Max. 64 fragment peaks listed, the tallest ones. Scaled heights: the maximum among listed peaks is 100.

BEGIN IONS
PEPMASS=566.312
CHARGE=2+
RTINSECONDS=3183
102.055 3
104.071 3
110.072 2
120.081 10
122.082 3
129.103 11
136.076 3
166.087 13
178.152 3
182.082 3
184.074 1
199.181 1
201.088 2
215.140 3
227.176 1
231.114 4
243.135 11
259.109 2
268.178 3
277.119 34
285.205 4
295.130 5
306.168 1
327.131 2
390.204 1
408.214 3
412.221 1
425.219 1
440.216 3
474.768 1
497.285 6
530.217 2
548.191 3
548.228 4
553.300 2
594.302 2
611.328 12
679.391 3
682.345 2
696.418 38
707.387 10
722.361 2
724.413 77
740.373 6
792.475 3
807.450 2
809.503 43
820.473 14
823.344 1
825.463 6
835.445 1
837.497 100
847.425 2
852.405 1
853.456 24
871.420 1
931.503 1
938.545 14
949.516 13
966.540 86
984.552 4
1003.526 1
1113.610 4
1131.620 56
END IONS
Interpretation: KRPDNILEF
Probability: 99%
Lower-ranked matches: none in contention
Monoisotopic mass: 1130.6084 Da
Explained intensity: 84%
Bond coverage: 7 of 8
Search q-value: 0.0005
Protein's organism: Homo sapiens
Measured neutral mass: 1130.609 Da
Fragment ions: 102.055 E immonium, 120.081 F immonium, 166.087 y1, 199.181 IL-CO internal, 215.140 LE-CO internal, 227.176 IL internal, 243.135 LE internal, 268.178 b2-NH3, 277.119 y2-H2O, 285.205 b2, 295.130 y2, 306.168 b5++, 327.131 PDN internal, 390.204 y3-H2O, 408.214 y3, 440.216 PDNI internal, 474.768 b8-H2O++, 497.285 b4, 553.300 PDNIL internal, 594.302 b5-NH3, 611.328 b5, 682.345 PDNILE internal, 696.418 a6, 707.387 b6-NH3, 724.413 b6, 809.503 a7, 820.473 b7-NH3, 837.497 b7, 847.425 y7, 938.545 a8, 949.516 b8-NH3, 966.540 b8, 1003.526 y8, 1131.620 prec

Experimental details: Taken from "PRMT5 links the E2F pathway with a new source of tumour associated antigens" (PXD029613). The sample was taken from Homo sapiens. No protease was used to prepare these peptides. Spectrometer: Orbitrap Fusion Lumos.